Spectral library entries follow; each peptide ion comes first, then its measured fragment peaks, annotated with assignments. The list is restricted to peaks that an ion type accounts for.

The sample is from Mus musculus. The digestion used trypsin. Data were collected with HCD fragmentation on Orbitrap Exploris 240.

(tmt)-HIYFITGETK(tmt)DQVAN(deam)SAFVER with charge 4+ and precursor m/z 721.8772
(110.070;8) Imm-H / (120.079;80) Imm-F / (136.074;60) Imm-Y / (159.074;6) internal-TG / (175.116;30) y1
(187.069;5) internal-GE / (230.166;35) tag ion / (240.657;6) b2^2 / (244.089;5) internal-DQ / (287.130;5) y2-NH3
(304.157;4) y2 / (322.187;28) b3^2 / (339.229;8) a1 / (367.223;56) b1 / (395.720;14) b4^2
(403.224;6) y3 / (452.311;8) a2 / (480.306;84) b2 / (550.290;11) y4 / (574.331;7) internal-TK(tmt)D
(615.372;10) a3 / (621.326;10) y5 / (643.366;100) b3 / (702.386;7) internal-TK(tmt)DQ / (708.355;63) y6
(762.437;21) a4 / (790.431;77) b4 / (797.411;7) y12^2 / (823.379;24) y7 / (847.935;13) y13^2
(894.415;41) y8 / (903.514;9) b5 / (912.454;5) y14^2 / (940.965;22) y15^2 / (982.480;5) y16-H2O^2
(991.488;34) y16^2 / (993.483;16) y9 / (1104.514;8) y10-NH3 / (1121.540;15) y10 / (1236.563;8) y11
Certainty: confident

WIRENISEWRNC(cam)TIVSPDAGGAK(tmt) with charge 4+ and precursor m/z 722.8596
(159.089;17) Imm-W / (185.089;19) internal-SP / (213.084;43) internal-PD / (230.167;40) tag ion / (272.172;18) a2
(284.120;15) internal-PDA / (300.114;13) internal-SPD / (376.270;75) y1 / (422.734;12) y7^2 / (447.306;35) y2
(504.326;60) y3 / (561.347;100) y4 / (632.382;49) y5 / (685.839;8) b10^2 / (699.345;12) b5
(747.406;30) y6 / (812.424;7) b6 / (822.874;7) b12^2 / (844.457;14) y7 / (864.392;12) b13-H2O^2
(873.399;25) b13^2 / (920.935;8) b14-H2O^2 / (929.943;30) b14^2 / (979.474;15) b15^2 / (1000.499;10) a8
(1013.986;13) b16-H2O^2 / (1022.991;12) b16^2 / (1028.498;21) b8 / (1129.027;11) b18^2 / (1129.528;25) b18^2 13C
Certainty: confident